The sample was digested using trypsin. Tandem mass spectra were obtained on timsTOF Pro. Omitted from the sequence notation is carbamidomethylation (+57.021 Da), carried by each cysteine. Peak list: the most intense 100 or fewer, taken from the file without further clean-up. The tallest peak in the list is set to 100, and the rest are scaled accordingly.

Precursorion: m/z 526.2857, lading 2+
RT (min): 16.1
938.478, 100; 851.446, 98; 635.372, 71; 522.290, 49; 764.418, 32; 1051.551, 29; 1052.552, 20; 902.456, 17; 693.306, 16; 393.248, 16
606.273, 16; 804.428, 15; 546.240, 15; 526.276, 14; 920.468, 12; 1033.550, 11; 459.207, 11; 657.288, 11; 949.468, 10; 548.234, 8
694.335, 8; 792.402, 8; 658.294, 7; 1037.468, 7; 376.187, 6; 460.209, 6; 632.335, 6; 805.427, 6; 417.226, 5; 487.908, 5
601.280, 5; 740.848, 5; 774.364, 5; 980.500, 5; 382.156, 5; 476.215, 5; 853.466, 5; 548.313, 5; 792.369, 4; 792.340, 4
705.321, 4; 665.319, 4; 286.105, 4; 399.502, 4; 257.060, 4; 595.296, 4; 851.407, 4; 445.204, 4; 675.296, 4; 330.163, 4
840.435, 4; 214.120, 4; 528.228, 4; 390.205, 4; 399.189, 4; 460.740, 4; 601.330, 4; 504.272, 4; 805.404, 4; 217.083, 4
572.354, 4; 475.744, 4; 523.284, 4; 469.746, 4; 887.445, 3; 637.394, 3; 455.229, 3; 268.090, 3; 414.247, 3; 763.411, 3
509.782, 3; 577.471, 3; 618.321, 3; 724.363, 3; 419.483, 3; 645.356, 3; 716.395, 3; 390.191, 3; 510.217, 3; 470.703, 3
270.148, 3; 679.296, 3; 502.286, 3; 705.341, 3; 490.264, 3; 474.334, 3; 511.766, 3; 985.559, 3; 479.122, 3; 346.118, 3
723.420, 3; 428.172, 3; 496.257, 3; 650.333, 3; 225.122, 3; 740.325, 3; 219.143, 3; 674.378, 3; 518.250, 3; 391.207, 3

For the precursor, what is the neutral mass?
1050.557 Da, which is the difference m/z − 1.00728 multiplied by 2.

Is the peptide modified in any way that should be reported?
No modifications to list.

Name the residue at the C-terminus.
K, that is, lysine.

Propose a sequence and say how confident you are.
- LSSELEFVK | 99%

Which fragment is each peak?
217.083 is internal SE; 330.163 is internal SEL; 376.187 is internal EFV; 393.248 is y3; 399.189 is b4-H2O; 417.226 is y7-H2O++; 459.207 is internal SELE; 460.209 is internal SELE 13C; 460.740 is y8-H2O++; 469.746 is y8++; 522.290 is y4; 635.372 is y5; 764.418 is y6; 851.446 is y7; 887.445 is b8-H2O; 920.468 is y8-H2O; 938.478 is y8

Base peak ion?
At m/z 938.478 the ion is y8, which denotes the last 8 residues (SSELEFVK), charge 1+.

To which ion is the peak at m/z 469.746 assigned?
The ion at m/z 469.746 is y8++, corresponding to the last 8 residues (SSELEFVK), charge 2+.

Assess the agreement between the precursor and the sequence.
The computed m/z is 526.2871; the error is therefore -2.7 ppm.